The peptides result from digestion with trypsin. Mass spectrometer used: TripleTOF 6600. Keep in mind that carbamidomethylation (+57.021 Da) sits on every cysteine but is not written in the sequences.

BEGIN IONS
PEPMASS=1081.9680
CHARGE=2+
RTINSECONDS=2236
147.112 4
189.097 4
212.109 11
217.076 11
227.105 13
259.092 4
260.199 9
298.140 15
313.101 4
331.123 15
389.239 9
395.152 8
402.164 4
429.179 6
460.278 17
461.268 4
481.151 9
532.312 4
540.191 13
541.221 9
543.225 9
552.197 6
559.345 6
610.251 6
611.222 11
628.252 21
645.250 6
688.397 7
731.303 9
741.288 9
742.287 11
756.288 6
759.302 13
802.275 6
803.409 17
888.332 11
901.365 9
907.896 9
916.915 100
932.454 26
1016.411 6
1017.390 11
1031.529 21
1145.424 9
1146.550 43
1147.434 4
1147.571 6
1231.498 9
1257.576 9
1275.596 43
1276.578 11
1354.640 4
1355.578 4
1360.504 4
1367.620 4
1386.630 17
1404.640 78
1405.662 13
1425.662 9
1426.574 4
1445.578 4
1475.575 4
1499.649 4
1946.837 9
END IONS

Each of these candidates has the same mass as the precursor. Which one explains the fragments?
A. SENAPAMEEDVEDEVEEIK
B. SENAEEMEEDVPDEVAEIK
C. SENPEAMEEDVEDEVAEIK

Option C, SENPEAMEEDVEDEVAEIK. Matched b and y ions: 7 for A, 13 for B and 22 for C.

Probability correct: 0.99
Peaks accounted for:
- y16++, 916.915
- y12, 1404.640
- y11, 1275.596
- y10, 1146.550
- y8, 932.454
- b6, 628.252
- y9, 1031.529
- y4, 460.278
- y7, 803.409
- y12-H2O, 1386.630
- PEA internal, 298.140
- b3, 331.123
- PE internal, 227.105
- b5-NH3, 540.191
- b7, 759.302
- b6-NH3, 611.222
- b8, 888.332
- b9, 1017.390
- y2, 260.199
- y3, 389.239
- a7, 731.303
- b7-H2O, 741.288
- y16-H2O++, 907.896
- b11, 1231.498
- y11-H2O, 1257.576
- y17, 1946.837
- y6, 688.397
- PEAM internal, 429.179
- y5, 559.345
- b6-H2O, 610.251
- y1, 147.112
- EE internal, 259.092
- b12, 1360.504
- b13, 1475.575